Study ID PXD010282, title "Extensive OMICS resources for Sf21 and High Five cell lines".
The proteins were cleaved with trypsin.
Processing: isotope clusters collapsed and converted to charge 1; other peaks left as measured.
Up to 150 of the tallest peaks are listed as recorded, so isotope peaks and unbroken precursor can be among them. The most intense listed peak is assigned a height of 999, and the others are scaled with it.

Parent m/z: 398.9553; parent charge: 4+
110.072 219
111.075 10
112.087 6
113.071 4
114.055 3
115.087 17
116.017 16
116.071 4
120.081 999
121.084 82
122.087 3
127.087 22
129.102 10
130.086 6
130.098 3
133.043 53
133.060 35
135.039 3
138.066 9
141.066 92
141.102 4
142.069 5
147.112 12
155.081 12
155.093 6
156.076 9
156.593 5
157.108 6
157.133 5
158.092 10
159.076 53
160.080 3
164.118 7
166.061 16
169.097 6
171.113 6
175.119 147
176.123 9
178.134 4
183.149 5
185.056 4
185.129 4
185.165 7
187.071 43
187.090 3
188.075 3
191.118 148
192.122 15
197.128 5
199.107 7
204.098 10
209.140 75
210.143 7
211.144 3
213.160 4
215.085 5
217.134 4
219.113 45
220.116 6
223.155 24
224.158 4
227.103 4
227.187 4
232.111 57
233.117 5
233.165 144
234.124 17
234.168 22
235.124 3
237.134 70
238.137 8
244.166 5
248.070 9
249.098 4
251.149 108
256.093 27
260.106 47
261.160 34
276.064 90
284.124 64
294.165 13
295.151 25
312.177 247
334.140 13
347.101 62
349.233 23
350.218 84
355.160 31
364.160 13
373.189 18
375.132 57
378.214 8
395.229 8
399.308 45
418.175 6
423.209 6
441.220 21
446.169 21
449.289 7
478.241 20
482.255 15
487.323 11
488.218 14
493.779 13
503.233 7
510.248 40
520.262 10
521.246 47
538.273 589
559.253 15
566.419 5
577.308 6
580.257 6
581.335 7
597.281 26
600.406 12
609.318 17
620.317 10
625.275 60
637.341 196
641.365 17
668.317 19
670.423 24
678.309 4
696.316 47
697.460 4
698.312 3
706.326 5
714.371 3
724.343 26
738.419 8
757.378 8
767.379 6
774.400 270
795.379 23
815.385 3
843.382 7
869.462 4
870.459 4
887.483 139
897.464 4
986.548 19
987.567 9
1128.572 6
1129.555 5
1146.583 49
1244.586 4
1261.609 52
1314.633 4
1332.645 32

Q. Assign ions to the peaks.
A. y1 (175.12), y2 (312.18), y2++ (156.59), y3 (441.22), y4 (538.27), y5 (637.34), y6 (774.40), y7 (887.48), y8 (986.55), y8++ (493.78), y9 (1146.58), y10 (1261.61), y11 (1332.65), b2 (261.16), b6 (706.33), y1-H2O (157.11), y1-NH3 (158.09), y2-H2O (294.17), y2-NH3 (295.15), y3-H2O (423.21), y4-H2O (520.26), y4-NH3 (521.25), y5-NH3 (620.32), y6-NH3 (757.38), y9-H2O (1128.57), y9-NH3 (1129.56), y10-NH3 (1244.59), y11-H2O (1314.63), a2 (233.17), internal-AD-CO (159.08), internal-VL-CO (185.17), internal-AD (187.07), internal-FA-CO (191.12), internal-VP (197.13), internal-PE-CO (199.11), internal-HV-CO (209.14), internal-VL (213.16), internal-FA (219.11), internal-LH-CO (223.16), internal-PE (227.10), internal-C[+57.0215]V-CO (232.11), internal-HV (237.13), internal-DC[+57.0215]-CO (248.07), internal-LH (251.15), internal-C[+57.0215]V (260.11), internal-DC[+57.0215] (276.06), internal-FAD (334.14), internal-ADC[+57.0215] (347.10), internal-VLH (350.22), internal-PEH (364.16), internal-C[+57.0215]VL (373.19), internal-DC[+57.0215]V (375.13), internal-ADC[+57.0215]V (446.17), internal-VLHV (449.29), internal-DC[+57.0215]VL (488.22), internal-C[+57.0215]VLH (510.25), H immonium (110.07), R-NH3 immonium (112.09), F immonium (120.08), C(cam) immonium (133.04), H immonium isotope (111.08), F immonium isotope (121.08), F immonium 2nd isotope (122.09), internal-AD-CO isotope (160.08), y1 isotope (176.12), internal-AD isotope (188.08), internal-FA-CO isotope (192.12), internal-HV-CO isotope (210.14), internal-FA isotope (220.12), internal-LH-CO isotope (224.16), internal-C[+57.0215]V-CO isotope (233.12), a2 isotope (234.17), internal-HV isotope (238.14)

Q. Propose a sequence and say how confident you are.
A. IFADC[+57.0215]VLHVPEHR, high, 99%

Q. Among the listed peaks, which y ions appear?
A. y1, y2, y3, y4, y5, y6, y7, y8, y9, y10 and y11.

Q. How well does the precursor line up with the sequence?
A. The computed m/z is 398.9555; the error is therefore -0.5 ppm.

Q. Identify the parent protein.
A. HEAT repeat-containing protein 1 (LOC118273315, A0A9R0DAE5, Spodoptera frugiperda), residues 1326 to 1338 (not unique: other genes encoding it, 1).

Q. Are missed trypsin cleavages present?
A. It has none.